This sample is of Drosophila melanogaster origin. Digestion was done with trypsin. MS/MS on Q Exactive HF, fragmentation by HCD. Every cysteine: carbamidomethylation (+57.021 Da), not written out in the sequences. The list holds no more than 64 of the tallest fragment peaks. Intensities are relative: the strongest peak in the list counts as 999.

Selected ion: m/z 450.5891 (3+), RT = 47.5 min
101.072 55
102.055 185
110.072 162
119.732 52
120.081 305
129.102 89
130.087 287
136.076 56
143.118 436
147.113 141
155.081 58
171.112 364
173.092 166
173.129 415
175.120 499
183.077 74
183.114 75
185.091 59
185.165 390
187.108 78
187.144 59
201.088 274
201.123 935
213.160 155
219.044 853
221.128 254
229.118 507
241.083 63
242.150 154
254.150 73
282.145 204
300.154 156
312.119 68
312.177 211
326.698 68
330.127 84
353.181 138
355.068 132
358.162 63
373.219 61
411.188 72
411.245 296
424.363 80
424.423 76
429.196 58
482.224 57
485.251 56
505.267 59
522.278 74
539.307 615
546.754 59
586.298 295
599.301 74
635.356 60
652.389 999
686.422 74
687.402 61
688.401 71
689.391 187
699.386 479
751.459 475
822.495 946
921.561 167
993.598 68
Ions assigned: 175.12 y1 +R | 312.18 y2 +H | 411.25 y3 +V | 539.31 y4 +Q | 652.39 y5 +L | 326.70 y5(2+) | 751.46 y6 +V | 822.50 y7 +A | 921.56 y8 +V | 229.12 b2 +VE | 358.16 b3 +E | 429.20 b4 +A | 599.30 b6 +VA | 522.28 y4-NH3 | 635.36 y5-NH3 | 411.19 b4-H2O | 201.12 a2 | 143.12 int. AV-CO | 171.11 int. AV | 173.09 int. EA-CO | 183.08 int. EA-H2O | 185.17 int. VL-CO | 201.09 int. EA | 213.16 int. VL | 242.15 int. LQ | 282.15 int. EAV-H2O | 300.15 int. EAV | 312.12 int. EEA-H2O | 330.13 int. EEA | 101.07 Imm-Q | 102.06 Imm-E | 110.07 Imm-H
Best candidate: VEEAVAVLQVHR
Match confidence: confident, 99%
Elemental formula: C59H100N18O18 | Mass error: -0.6 ppm | Share of listed intensity explained: 65% | Protein: Polyadenylate-binding protein (pAbp, P21187) | Residues: 617-628 | Organism: Drosophila melanogaster | Stretches of unproven order: V1-E2